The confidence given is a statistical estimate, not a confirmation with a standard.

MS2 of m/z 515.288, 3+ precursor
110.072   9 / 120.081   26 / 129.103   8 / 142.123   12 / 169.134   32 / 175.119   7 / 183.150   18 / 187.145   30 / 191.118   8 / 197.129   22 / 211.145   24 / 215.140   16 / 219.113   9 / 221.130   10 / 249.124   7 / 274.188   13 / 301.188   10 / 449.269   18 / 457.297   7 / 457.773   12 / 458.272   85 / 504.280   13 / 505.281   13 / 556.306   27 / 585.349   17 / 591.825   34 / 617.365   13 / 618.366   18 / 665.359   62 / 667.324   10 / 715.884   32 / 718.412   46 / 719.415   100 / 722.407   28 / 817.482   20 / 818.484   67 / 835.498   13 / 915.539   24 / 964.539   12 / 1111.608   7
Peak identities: 110.072: Imm-H | 120.081: Imm-F | 129.103: y(1)-H2O | 187.145: a(2) | 197.129: b(2)-H2O | 215.140: b(2) | 301.188: y(3) | 556.306: y(9)++ | 585.349: y(5) | 591.825: y(10)++ | 665.359: y(11)++ | 715.884: y(12)++ | 722.407: y(6) | 835.498: y(7) | 964.539: y(8) | 1111.608: y(9)
Match: LTFAFELHQRPGK
Est. probability: 0.99
Theoretical neutral mass: 1542.8307 Da; Explained intensity: 38%; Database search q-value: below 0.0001; From protein: Pancreas/duodenum homeobox protein 1 (DVU_1692, Q72BE4); Protein's organism: Nitratidesulfovibrio vulgaris; Precursor neutral mass: 1542.842 Da
Probably mixed in: LPVTLTEVR (2+, m/z 514.31): 175.119: y(1) | 211.145: b(2) | 274.188: y(2) | 504.280: y(4) | 617.365: y(5) | 718.412: y(6) | 817.482: y(7)

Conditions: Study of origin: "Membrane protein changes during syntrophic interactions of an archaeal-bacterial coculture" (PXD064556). Species listed for the study: Nitratidesulfovibrio vulgaris str. Hildenborough and Methanococcus maripaludis S2. Recorded for this sample: material: whole cells; medium: CCMA medium, anaerobic, 37 °C; time: stationary phase. The peptides result from digestion with trypsin. Instrument used: Orbitrap Exploris 480. Fragmentation used: HCD.